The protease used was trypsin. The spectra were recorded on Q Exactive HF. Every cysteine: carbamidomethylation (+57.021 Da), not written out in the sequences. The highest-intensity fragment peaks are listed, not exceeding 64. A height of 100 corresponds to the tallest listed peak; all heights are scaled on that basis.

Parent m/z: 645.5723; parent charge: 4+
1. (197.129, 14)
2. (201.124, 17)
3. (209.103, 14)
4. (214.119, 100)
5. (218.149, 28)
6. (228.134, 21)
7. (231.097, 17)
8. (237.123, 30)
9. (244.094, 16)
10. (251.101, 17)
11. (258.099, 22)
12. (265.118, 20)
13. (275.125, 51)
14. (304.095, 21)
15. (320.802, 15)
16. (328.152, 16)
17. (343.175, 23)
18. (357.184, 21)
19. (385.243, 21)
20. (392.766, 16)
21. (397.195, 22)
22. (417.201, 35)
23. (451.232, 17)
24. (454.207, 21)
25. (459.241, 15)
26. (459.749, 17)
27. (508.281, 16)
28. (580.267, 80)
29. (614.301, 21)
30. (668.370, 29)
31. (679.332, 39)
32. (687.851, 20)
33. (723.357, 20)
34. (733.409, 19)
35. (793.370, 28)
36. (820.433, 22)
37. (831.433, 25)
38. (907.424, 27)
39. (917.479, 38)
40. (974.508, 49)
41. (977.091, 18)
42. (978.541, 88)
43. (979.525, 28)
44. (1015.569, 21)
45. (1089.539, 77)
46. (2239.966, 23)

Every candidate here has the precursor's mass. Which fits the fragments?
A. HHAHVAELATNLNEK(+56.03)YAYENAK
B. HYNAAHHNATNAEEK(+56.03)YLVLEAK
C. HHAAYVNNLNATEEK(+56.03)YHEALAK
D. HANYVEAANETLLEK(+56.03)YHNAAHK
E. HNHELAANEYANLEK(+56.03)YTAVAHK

C, i.e. HHAAYVNNLNATEEK(+56.03)YHEALAK. How many b and y ions does each candidate match? 2 for A, 1 for B, 16 for C, 1 for D and 0 for E.

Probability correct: 90%
Labelled peaks: 201.124 y2-NH3, 209.103 b4++, 214.119 internal-VN, 218.149 y2, 228.134 internal-NL, 231.097 internal-TE, 275.125 b2, 328.152 b3-H2O, 385.243 y4-NH3, 397.195 b7++, 417.201 b4, 451.232 internal-HEAL, 454.207 b8++, 508.281 y8++, 580.267 b5, 668.370 y6, 679.332 b6, 687.851 y11++, 723.357 y12++, 793.370 b7, 831.433 y7, 907.424 b8, 1015.569 y8